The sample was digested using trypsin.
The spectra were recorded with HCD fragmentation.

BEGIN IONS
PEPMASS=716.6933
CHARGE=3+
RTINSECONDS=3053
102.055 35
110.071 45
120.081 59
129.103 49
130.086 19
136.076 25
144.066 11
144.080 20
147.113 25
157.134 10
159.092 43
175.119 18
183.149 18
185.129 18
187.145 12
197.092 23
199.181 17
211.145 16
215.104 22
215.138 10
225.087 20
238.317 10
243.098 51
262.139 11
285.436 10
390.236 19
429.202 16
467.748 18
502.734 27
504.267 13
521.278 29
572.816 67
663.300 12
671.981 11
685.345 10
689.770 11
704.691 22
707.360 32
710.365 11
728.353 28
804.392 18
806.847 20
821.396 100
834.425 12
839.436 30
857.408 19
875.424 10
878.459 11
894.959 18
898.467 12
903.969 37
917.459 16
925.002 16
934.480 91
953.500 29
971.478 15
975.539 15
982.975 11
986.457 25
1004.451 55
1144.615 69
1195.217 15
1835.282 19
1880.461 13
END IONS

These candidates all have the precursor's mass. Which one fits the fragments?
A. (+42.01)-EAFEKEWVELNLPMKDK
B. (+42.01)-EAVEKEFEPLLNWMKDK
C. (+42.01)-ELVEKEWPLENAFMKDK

Candidate B, (+42.01)-EAVEKEFEPLLNWMKDK. Totals of matched b and y ions: 6 for A, 18 for B and 4 for C.

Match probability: 0.99
Peaks accounted for: 102.055: immonium E, 120.081: immonium F, 129.103: y1-H2O, 130.086: y1-NH3, 144.066: a1, 147.113: y1, 159.092: immonium W, 183.149: int PL-CO, 211.145: int PL, 215.104: a2, 225.087: b2-H2O, 243.098: b2, 262.139: y2, 390.236: y3, 429.202: b7-H2O++, 467.748: y7++, 502.734: b8++, 521.278: y4, 572.816: y9++, 707.360: y5, 728.353: b6, 821.396: y6, 839.436: y13++, 857.408: b7-H2O, 875.424: b7, 894.959: y14-H2O++, 903.969: y14++, 917.459: y7-NH3, 934.480: y7, 953.500: y15++, 986.457: b8-H2O, 1004.451: b8, 1144.615: y9